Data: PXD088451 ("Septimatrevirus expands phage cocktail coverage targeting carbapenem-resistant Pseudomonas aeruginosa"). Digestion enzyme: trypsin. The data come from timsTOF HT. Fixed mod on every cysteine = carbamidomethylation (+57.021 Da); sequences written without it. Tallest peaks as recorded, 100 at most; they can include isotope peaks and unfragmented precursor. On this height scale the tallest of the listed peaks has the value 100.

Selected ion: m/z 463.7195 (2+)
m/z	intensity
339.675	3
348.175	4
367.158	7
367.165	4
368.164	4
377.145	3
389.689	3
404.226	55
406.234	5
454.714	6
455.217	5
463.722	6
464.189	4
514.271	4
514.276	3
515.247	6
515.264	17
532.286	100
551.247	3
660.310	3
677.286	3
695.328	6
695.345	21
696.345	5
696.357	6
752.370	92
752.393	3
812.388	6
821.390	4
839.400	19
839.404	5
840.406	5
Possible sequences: {"SSGYQTAGR": "99%"}
Formula: C37H59N13O15 | Theoretical neutral mass: 925.4254 Da | Bond coverage: 5 of 8 | Order not shown by the fragments: T6-R9
Identified fragments: 532.286 -> y5, 752.370 -> y7, 404.226 -> y4, 695.345 -> y6, 839.400 -> y8, 515.264 -> y5-NH3, 463.722 -> precursor++, 454.714 -> precursor-H2O++, 696.345 -> y6 isotope, 455.217 -> precursor-H2O++ isotope, 840.406 -> y8 isotope, 348.175 -> y6++, 821.390 -> y8-H2O, 514.271 -> y5-H2O, 377.145 -> b4-H2O, 677.286 -> b7-H2O